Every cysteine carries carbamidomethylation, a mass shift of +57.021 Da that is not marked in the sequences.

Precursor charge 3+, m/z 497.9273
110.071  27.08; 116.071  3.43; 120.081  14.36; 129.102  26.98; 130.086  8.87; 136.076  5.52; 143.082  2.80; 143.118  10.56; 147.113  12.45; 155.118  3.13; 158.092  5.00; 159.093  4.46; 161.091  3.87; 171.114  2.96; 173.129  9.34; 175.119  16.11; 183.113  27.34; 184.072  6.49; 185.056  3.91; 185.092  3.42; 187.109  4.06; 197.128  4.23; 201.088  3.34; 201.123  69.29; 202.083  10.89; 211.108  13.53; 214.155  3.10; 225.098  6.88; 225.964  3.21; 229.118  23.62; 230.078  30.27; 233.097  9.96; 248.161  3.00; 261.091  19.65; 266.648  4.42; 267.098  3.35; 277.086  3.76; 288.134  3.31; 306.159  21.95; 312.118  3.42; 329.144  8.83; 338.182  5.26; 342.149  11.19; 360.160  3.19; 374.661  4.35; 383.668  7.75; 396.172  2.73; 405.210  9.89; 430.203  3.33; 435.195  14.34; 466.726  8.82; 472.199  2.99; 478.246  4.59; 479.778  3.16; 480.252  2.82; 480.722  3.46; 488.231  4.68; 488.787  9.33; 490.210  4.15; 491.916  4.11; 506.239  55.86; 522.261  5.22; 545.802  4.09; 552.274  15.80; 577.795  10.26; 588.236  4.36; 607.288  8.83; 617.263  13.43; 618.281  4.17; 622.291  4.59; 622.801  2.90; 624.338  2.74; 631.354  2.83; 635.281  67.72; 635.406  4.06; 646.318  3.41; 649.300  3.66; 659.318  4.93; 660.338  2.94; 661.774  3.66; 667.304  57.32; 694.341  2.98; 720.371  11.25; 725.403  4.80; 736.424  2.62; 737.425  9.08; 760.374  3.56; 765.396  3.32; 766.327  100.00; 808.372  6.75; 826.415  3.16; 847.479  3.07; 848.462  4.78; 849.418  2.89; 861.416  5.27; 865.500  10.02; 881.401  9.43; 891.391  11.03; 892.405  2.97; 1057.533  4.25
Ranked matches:
* HSLPPVTTHN[Deamidated]M[Oxidation]LK [0.85]
Modified residues: deamidation on N10 and oxidation on M11; Molecular formula: C65H106N18O20S; Theoretical neutral mass: 1490.7551 Da; Matched intensity: 13%; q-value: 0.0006
Identified fragments: 110.071: Imm-H, 129.102: y1-H2O, 130.086: y1-NH3, 147.113: y1, 225.098: b2, 266.648: b5^2+, 338.182: b3, 491.916: prec-H2O^3+, 522.261: y4, 545.802: y10-CH4SO^2+, 577.795: y10^2+, 631.354: b6, 659.318: y5, 760.374: y6, 861.416: y7, 1057.533: y9

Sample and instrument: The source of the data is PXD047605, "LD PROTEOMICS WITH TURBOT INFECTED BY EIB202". The sample was taken from Scophthalmus maximus. Turbot were injected intraperitoneally with PBS, live Edwardsiella piscicida EIB202, or inactivated EIB202 to test how immune stimulation changes the liver lipid droplet proteome. Liver lipid droplets were isolated 48 hours after injection and analysed by label-free quantitative proteomics. Sample details: material: liver lipid droplets; time: 48 hours post-injection; treatment: PBS injection (control). The proteins had been digested by trypsin. Fragment spectra were generated by HCD and measured on Q Exactive HF.